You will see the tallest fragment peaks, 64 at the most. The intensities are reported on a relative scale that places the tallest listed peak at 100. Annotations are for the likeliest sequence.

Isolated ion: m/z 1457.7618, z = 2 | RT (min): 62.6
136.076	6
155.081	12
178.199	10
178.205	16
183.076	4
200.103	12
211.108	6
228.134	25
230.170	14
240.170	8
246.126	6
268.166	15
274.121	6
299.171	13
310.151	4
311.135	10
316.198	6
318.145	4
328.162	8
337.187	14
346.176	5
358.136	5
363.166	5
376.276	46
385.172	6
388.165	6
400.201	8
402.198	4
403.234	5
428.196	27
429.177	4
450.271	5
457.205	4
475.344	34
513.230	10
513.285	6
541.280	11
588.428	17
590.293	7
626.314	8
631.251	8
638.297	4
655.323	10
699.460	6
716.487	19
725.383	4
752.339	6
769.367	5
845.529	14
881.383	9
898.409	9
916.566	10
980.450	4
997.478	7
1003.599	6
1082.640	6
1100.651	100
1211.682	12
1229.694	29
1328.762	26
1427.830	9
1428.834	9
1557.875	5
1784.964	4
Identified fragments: imm Y (136.076), int. PG (155.081), int. QA (200.103), b2-NH3 (211.108), b2 (228.134), tag ion (230.170), int. IC(+57.02)-CO (246.126), int. PGI (268.166), int. IC(+57.02) (274.121), b3 (299.171), int. YPG (318.145), int. QAQ (328.162), int. NNE (358.136), int. AQY (363.166), y1 (376.276), int. EPSA (385.172), int. C(+57.02)IN (388.165), int. PGIC(+57.02) (428.196), int. NNEV (457.205), y2 (475.344), int. PSAEQ (513.230), int. PGIC(+57.02)I (541.280), y3 (588.428), b5 (590.293), int. PSAEQI (626.314), int. PGIC(+57.02)IN (655.323), y4-NH3 (699.460), y4 (716.487), y5 (845.529), y6 (916.566), y7 (1003.599), y8-H2O (1082.640), y8 (1100.651), y9-H2O (1211.682), y9 (1229.694), y10 (1328.762), y11 (1427.830), y11 isotope (1428.834), y14 (1784.964)
Likeliest peptide: VQAQYPGIC(+57.02)INNEVVEPSAEQIVK(+229.16) (0.99)
PTMs: carbamidomethylation on C9 and a TMT 6/10/11-plex tag on K24 | Formula: C125[13C]4H209N32[15N]O41S | Monoisotopic mass: 2913.5109 Da | Matched intensity: 77% | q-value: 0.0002 | Organism: Mus musculus | Order taken from the database: V1-Q2, Q4-Y5, P6-I10, N11-E13

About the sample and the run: Source organism: Mus musculus. Sample conditions: run type: fraction series; material: liver; genotype: Hlcs floxed; time: 24 h fasted; tmt mix: eGFP-injected control and iCre-injected Hlcs liver knockout; fraction: 19. The protease used was trypsin. Peptides were fragmented with HCD and the spectra were recorded on Orbitrap Fusion Lumos.